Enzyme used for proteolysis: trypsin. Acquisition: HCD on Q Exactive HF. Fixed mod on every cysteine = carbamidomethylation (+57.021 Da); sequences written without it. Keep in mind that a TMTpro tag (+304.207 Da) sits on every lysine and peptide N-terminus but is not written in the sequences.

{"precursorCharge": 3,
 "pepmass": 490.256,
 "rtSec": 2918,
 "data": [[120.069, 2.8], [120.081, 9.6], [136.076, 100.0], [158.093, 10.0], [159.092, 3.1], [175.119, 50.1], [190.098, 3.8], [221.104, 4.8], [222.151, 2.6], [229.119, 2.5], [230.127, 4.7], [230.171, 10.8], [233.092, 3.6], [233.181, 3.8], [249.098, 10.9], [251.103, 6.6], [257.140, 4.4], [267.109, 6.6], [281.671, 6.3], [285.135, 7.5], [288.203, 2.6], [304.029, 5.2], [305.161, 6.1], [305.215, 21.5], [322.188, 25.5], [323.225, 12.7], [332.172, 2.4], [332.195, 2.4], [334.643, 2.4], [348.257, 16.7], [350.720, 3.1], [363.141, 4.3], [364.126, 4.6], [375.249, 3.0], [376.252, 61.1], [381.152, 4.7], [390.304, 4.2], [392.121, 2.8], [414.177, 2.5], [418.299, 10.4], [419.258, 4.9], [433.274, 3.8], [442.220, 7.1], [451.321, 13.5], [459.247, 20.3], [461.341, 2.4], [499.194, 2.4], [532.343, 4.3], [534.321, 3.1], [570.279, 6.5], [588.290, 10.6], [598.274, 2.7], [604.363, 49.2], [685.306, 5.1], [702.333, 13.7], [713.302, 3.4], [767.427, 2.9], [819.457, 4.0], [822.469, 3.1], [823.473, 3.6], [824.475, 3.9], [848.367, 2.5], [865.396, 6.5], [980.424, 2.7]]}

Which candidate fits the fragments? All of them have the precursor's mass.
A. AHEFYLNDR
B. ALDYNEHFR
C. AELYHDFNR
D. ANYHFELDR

It is B, ALDYNEHFR.

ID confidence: 0.99
Matched peaks: 175.119 is y1; 322.188 is y2; 459.247 is y3; 230.127 is y3++; 588.290 is y4; 702.333 is y5; 865.396 is y6; 980.424 is y7; 376.252 is b1; 604.363 is b3; 767.427 is b4; 158.093 is y1-NH3; 305.161 is y2-NH3; 442.220 is y3-NH3; 570.279 is y4-H2O; 685.306 is y5-NH3; 848.367 is y6-NH3; 348.257 is a1; 461.341 is a2; 229.119 is internal LD; 249.098 is internal EH-H2O; 257.140 is internal HF-CO; 267.109 is internal EH; 285.135 is internal HF; 363.141 is internal NEH-H2O; 381.152 is internal NEH; 414.177 is internal EHF; 120.081 is imm. F; 136.076 is imm. Y; 305.215 is intact tag